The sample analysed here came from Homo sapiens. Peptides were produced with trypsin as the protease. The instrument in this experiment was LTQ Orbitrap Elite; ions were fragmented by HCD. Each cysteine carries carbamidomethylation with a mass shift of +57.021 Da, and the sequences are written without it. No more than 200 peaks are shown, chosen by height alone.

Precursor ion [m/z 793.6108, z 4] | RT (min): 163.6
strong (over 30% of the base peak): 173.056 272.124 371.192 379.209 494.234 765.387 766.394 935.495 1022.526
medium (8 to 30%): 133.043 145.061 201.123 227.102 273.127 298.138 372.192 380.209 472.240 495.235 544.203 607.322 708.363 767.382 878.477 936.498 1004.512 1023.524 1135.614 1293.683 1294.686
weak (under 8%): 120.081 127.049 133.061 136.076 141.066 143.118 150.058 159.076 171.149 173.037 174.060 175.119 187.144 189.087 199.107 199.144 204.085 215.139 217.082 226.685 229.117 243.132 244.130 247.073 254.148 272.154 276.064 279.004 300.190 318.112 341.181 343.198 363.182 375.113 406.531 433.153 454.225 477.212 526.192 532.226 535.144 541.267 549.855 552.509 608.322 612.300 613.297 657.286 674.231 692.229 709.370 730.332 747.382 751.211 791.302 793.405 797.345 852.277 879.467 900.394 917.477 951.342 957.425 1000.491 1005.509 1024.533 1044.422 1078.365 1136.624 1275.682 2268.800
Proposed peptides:
#1 [Carbamyl]-EVVTSEDGSDCPEAMDLGTLSGIGTLDGFR | 90%
Mods: carbamylation on the N-terminus; Chemical formula: C130H207N35O53S2; Theoretical neutral mass: 3170.4020 Da; Explained intensity: 86%; Bonds covered: 15 of 29; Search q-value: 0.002; Protein's organism: Homo sapiens; Observed mass: 3170.414 Da; Order not shown by the fragments: S5-L17, G18-T19, G28-F29
Marked peaks:
Imm-F: 120.081
Imm-C(cam): 133.043
internal GT-H2O: 141.066
a1: 145.061
internal GT: 159.076
internal VV-CO: 171.149
b1: 173.056
b1 iso1: 174.060
y1: 175.119
internal TL-CO: 187.144
internal TS: 189.087
internal PE-CO: 199.107
internal VV: 199.144
internal VT: 201.123
internal TL: 215.139
internal SE: 217.082
internal PE: 227.102
internal DL: 229.117
a2: 244.130
internal MD: 247.073
b2: 272.124
b2 iso1: 273.127
internal DC: 276.064
internal PEA: 298.138
internal VVT: 300.190
internal AMD: 318.112
a3: 343.198
b3: 371.192
b3 iso1: 372.192
internal DGSD: 375.113
y3: 379.209
y3 iso1: 380.209
internal TSED: 433.153
b4-H2O: 454.225
b4: 472.240
y4-NH3: 477.212
y4: 494.234
y4 iso1: 495.235
b5-H2O: 541.267
internal PEAMD: 544.203
y5: 607.322
y5 iso1: 608.322
y6: 708.363
y6 iso1: 709.370
y7-H2O: 747.382
y7: 765.387
y7 iso1: 766.394
y8: 878.477
y9-H2O: 917.477
y9: 935.495
y9 iso1: 936.498
y10-H2O: 1004.512
y10-H2O iso1: 1005.509
y10: 1022.526
y10 iso1: 1023.524
y10 iso2: 1024.533
b10-H2O: 1044.422
y11: 1135.614
y11 iso1: 1136.624
y13-H2O: 1275.682
y13: 1293.683
y13 iso1: 1294.686